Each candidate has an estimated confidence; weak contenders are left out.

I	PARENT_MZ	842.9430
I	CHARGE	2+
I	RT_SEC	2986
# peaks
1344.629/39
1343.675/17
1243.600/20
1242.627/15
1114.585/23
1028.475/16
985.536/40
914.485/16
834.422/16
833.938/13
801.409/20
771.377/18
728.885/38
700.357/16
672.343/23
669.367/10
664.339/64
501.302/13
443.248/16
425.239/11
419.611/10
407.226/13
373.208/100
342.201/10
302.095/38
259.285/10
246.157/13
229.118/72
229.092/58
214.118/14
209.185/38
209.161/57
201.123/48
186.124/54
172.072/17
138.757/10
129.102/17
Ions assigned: y1-H2O 129.10 | internal GK 186.12 | a2 201.12 | b2 229.12 | b3 342.20 | y3 373.21 | b4-H2O 425.24 | b4 443.25 | y4 501.30 | y12^2+ 672.34 | b6 700.36 | y13^2+ 728.89 | b7 771.38 | y7 801.41 | parent-H2O^2+ 833.94 | parent-NH3^2+ 834.42 | y8 914.49 | y9 985.54 | y10 1114.59 | y11 1242.63 | y12 1343.68
Peptide: EVLTQEALNEGKPEK (firm, 99%)
PTMs: none | Elemental formula: C72H121N19O27 | Monoisotopic mass: 1683.8679 Da | Explained intensity: 58% | Bonds covered: 9 of 14 | Protein match: Elongation factor Ts (tsf, A0A3Q8CM13) | Location: 206-220 | Measured neutral mass: 1683.871 Da | Residues whose order the peaks leave open: E1-V2, N9-G11, P13-K15

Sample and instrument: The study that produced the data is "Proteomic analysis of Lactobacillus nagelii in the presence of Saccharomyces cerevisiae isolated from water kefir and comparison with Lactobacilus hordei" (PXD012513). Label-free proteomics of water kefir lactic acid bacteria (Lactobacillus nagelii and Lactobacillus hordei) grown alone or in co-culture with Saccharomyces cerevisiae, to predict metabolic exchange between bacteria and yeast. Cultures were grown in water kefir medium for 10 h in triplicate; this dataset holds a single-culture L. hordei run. Cultures TCA-precipitated, acetone washed, urea lysis with glass-bead disruption, DTT reduction, chloroacetamide alkylation, trypsin digestion, C18 desalting; nanoLC C18 120 min gradient on Q Exactive HF, data-dependent HCD, label-free. Cleavage enzyme: trypsin. Fragmentation: HCD; instrument: Q Exactive HF.